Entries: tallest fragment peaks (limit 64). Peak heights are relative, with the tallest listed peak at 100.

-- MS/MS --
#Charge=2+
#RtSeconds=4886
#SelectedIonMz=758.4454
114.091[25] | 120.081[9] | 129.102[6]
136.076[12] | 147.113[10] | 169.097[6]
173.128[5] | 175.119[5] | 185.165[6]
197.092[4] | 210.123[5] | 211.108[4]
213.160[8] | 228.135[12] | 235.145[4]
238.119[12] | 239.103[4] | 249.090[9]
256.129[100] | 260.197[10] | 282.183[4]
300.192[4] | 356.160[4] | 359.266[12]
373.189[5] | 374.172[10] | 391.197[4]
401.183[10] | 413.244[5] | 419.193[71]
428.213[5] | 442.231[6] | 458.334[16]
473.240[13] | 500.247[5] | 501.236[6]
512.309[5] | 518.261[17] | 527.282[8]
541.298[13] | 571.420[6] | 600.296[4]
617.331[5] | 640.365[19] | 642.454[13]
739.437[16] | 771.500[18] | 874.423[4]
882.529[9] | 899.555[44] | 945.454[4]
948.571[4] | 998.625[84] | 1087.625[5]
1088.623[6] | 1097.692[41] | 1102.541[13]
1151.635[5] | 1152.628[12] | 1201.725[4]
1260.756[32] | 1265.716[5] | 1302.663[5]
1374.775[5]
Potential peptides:
- [+42.0106]-VNYVVQEAIVVIK (prob. 99%)
Calculated mass: 1514.8708 Da; Share of listed intensity explained: 73%; Cleavages seen: 11 of 12; Protein match: AP-1 complex subunit beta-1 (AP1B1, Q10567); Residues: 403-415; Organism: Homo sapiens; Residues the ladder does not order: V1-N2
Fragment ions:
114.091: a1+
129.102: y1-H2O+
136.076: imm(Y)
147.113: y1+
185.165: int IV-CO
213.160: int IV
228.135: a2+
238.119: b2-H2O+
239.103: b2-NH3+
256.129: b2+
260.197: y2+
359.266: y3+
391.197: a3+
401.183: b3-H2O+
419.193: b3+
428.213: int VQEA
442.231: int QEAI
458.334: y4+
500.247: b4-H2O+
501.236: b4-NH3+
518.261: b4+
571.420: y5+
600.296: b5-NH3+
617.331: b5+
642.454: y6+
771.500: y7+
874.423: b7+
882.529: y8-NH3+
899.555: y8+
998.625: y9+
1097.692: y10+
1260.756: y11+

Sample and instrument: Organism(s): Homo sapiens. Enzyme used for proteolysis: trypsin. Fragment ions were generated by HCD.